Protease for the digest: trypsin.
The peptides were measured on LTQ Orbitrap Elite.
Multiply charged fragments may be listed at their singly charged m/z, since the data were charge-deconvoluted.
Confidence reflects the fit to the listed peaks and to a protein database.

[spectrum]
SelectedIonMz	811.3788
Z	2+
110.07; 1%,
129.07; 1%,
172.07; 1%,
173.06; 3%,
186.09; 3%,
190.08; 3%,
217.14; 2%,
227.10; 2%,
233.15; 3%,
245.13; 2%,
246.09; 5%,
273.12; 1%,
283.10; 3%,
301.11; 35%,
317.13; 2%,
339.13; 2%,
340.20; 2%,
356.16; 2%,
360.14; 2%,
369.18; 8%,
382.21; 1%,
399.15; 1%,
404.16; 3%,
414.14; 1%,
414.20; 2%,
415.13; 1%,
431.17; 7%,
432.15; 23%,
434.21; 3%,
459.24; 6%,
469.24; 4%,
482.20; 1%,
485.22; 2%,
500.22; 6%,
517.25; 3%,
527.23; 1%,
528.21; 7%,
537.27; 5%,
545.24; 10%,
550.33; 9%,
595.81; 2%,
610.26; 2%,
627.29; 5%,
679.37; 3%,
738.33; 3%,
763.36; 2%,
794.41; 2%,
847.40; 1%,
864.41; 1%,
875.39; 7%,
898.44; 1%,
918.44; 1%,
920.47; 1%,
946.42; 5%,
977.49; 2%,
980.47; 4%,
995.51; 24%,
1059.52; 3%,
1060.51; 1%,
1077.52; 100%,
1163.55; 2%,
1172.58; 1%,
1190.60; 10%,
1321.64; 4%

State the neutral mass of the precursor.
Taking the proton mass 1.00728 off the m/z and then multiplying by 2 gives 1620.743 Da.

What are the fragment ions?
340.20 y3 +HAL | 550.33 y5 +PL | 679.37 y6 +E | 794.41 y7 +D | 980.47 y9 +GE | 1077.52 y10 +P | 1190.60 y11 +L | 595.81 y11++ | 1321.64 y12 +M | 173.06 b2 +DG | 301.11 b3 +Q | 432.15 b4 +M | 545.24 b5 +L | 1172.58 y11-H2O | 283.10 b3-H2O | 414.14 b4-H2O | 415.13 b4-NH3 | 527.23 b5-H2O | 528.21 b5-NH3 | 273.12 a3 | 404.16 a4 | 517.25 a5 | 186.09 internal GQ | 217.14 internal ML-CO | 227.10 internal EP | 245.13 internal ML | 317.13 internal GQM | 399.15 internal PGED | 110.07 imm. H

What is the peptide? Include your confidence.
DGQMLPGEDEPLHAL
P(correct): 99%

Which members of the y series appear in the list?
y3, y5, y6, y7, y9, y10, y11 and y12.

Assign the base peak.
m/z 1077.52 is y10: the last 10 residues (PGEDEPLHAL), charge 1+.

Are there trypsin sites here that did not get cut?
Missed cleavages: none.